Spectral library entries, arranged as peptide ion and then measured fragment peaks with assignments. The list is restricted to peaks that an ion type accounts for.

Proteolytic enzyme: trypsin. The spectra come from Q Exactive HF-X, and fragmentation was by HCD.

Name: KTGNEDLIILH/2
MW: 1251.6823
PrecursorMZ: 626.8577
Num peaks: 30
101.1092 26 a1
110.0731 288 Imm-H
156.0790 999 y1
230.1529 27 b2
251.1535 55 y2-H2O
269.1645 287 y2
382.2503 88 y3
495.3348 24 y4
530.2659 18 b5
608.4262 23 y5
617.8514 38 parent-H2O^2
618.3467 55 parent-NH3^2
645.2940 42 b6
730.3808 19 a7
741.3524 23 b7-NH3
758.3790 88 b7
843.4687 31 a8
852.4932 20 y7
853.4561 26 b8-H2O
854.4404 30 b8-NH3
871.4631 190 b8
956.5562 31 a9
966.5394 29 y8
967.5259 24 b9-NH3
984.5495 206 b9
1023.5596 56 y9
1069.6444 18 a10
1079.6241 18 b10-H2O
1097.6350 140 b10
1124.6084 69 y10
Posterior probability: 0.99